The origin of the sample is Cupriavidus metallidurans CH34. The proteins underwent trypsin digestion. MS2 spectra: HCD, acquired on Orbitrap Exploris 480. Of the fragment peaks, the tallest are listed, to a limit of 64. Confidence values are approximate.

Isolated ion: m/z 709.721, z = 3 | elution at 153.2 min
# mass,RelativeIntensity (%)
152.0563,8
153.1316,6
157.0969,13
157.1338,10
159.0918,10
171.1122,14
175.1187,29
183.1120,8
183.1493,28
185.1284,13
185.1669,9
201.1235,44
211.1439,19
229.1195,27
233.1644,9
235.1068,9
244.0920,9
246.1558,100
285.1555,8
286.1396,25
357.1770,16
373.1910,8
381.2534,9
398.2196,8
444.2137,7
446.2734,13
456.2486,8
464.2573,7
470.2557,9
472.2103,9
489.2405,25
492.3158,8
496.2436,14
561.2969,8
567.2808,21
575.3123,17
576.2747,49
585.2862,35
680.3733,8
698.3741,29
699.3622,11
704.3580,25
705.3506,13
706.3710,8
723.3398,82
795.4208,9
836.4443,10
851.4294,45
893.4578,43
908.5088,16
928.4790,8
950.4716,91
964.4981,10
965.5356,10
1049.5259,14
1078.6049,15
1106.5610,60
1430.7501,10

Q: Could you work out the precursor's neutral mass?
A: Mass (neutral) 2126.141 Da, computed as (m/z − 1.00728) × 3.

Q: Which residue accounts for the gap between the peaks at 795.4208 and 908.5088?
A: The gap comes to 113.0880. The residue that fits is leucine or isoleucine (L/I), residue mass 113.0841.

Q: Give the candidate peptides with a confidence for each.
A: EVIGDALPIIGVGGIFSGADAR
Match probability: 99%
Could also be: nothing close

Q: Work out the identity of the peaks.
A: internal GV (157.0969), internal AL-CO (157.1338), internal IG (171.1122), y1 (175.1187), internal LP-CO (183.1493), internal AL (185.1284), a2 (201.1235), internal LP (211.1439), b2 (229.1195), internal FS (235.1068), internal GDA (244.0920), y2 (246.1558), internal IGD (286.1396), internal IGDA (357.1770), y5-NH3 (472.2103), y5 (489.2405), b5-H2O (496.2436), b6-H2O (567.2808), y6 (576.2747), b6 (585.2862), b7-H2O (680.3733), b7 (698.3741), y7 (723.3398), b8 (795.4208), y9 (893.4578), b9 (908.5088), y10 (950.4716), y11 (1049.5259), b11 (1078.6049), y12 (1106.5610)
Probably mixed in: SDLQTNESFAALFEESIAR (3+), giving y4 (446.2734), y5 (575.3123), y6 (704.3580), y7 (851.4294)